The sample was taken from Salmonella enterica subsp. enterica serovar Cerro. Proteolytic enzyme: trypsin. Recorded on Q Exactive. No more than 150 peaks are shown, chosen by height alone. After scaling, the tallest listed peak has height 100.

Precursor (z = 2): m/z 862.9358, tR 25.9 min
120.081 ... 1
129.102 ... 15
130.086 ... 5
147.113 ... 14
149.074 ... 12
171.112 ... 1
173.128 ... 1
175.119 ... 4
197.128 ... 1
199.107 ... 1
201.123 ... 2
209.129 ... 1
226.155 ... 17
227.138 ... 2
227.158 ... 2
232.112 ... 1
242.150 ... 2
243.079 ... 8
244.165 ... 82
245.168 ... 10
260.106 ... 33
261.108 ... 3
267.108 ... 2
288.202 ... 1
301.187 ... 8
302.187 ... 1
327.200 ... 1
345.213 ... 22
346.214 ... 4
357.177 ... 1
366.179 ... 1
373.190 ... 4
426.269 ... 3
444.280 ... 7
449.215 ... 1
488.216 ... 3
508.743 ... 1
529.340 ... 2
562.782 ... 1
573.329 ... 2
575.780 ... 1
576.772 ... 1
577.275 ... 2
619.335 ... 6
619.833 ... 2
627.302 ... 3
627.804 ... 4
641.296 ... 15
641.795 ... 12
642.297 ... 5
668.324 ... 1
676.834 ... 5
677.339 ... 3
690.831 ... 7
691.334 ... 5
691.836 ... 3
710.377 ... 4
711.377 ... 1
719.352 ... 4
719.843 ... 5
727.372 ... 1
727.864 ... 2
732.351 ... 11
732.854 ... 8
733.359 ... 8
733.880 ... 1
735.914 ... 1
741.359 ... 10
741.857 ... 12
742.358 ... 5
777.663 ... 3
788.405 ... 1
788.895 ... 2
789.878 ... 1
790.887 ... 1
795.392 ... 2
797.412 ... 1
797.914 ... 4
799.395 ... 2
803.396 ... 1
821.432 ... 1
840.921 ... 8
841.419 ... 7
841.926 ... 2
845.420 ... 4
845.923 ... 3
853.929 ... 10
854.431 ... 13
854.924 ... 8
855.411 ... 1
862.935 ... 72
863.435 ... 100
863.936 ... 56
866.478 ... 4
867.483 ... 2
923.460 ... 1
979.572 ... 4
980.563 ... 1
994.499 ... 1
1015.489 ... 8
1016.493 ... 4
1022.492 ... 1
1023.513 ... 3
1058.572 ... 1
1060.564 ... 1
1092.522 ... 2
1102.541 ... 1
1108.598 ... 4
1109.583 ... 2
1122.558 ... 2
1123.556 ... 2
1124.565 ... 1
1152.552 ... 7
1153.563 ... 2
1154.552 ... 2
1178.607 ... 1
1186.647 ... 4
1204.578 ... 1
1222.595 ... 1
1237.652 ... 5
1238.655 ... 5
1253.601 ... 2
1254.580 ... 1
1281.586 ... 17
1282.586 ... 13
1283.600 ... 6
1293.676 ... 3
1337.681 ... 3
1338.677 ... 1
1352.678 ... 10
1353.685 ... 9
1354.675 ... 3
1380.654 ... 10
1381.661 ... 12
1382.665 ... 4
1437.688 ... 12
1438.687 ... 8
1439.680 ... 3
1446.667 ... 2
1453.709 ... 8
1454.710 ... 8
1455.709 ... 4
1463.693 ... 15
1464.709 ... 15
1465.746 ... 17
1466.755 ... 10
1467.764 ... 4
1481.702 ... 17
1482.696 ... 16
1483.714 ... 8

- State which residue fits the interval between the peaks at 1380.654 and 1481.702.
  The residue mass of threonine (T) is 101.048, which matches the gap of 101.048.

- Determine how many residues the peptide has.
  Number of residues: 14.

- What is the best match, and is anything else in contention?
  #1 MQLDEELRHEVTPK: 99%

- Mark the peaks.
  147.113 y1; 244.165 y2; 345.213 y3; 444.280 y4; 573.329 y5; 710.377 y6; 866.478 y7; 979.572 y8; 1108.598 y9; 1237.652 y10; 619.335 y10^2+; 1352.678 y11; 676.834 y11^2+; 1465.746 y12; 797.412 y13^2+; 260.106 b2; 373.190 b3; 488.216 b4; 1015.489 b8; 1152.552 b9; 576.772 b9^2+; 1281.586 b10; 641.296 b10^2+; 1380.654 b11; 690.831 b11^2+; 1481.702 b12; 741.359 b12^2+; 789.878 b13^2+; 129.102 y1-18; 130.086 y1-17; 226.155 y2-18; 227.138 y2-17; 327.200 y3-18; 426.269 y4-18; 668.324 y11-17^2+; 788.405 y13-18^2+; 788.895 y13-17^2+; 243.079 b2-17; 1463.693 b12-18; 732.351 b12-18^2+; 232.112 a2; 1453.709 a12; 853.929 p-18^2+; 854.431 p-17^2+; 862.935 p^2+; 171.112 internal-TP-28; 173.128 internal-VT-28; 199.107 internal-TP; 201.123 internal-VT; 242.150 internal-QL; 267.108 internal-HE; 357.177 internal-QLD; 366.179 internal-HEV; 227.158 y2-18 isotope; 245.168 y2 isotope; 261.108 b2 isotope; 346.214 y3 isotope; 619.833 y10^2+ isotope; 641.795 b10^2+ isotope; 642.297 b10^2+ 2nd isotope; 677.339 y11^2+ isotope; 691.334 b11^2+ isotope; 691.836 b11^2+ 2nd isotope; 711.377 y6 isotope; 732.854 b12-18^2+ isotope; 733.359 b12-18^2+ 2nd isotope; 741.857 b12^2+ isotope; 742.358 b12^2+ 2nd isotope; 863.435 p^2+ isotope; 863.936 p^2+ 2nd isotope; 867.483 y7 isotope; 1016.493 b8 isotope; 1153.563 b9 isotope; 1238.655 y10 isotope; 1282.586 b10 isotope; 1283.600 b10 2nd isotope; 1353.685 y11 isotope; 1381.661 b11 isotope; 1382.665 b11 2nd isotope; 1454.710 a12 isotope; 1455.709 a12 2nd isotope; 1466.755 y12 isotope; 1467.764 y12 2nd isotope; 1482.696 b12 isotope

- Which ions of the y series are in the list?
  y1, y2, y3, y4, y5, y6, y7, y8, y9, y10, y11, y12 and y13.

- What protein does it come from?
  ATP-dependent protease ATPase subunit HslU (hslU, O30911, Salmonella typhimurium), residues 38 to 51 (not unique: other genes encoding it, 4).

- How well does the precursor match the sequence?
  Against the calculated m/z of 862.9354, the error is +0.4 ppm.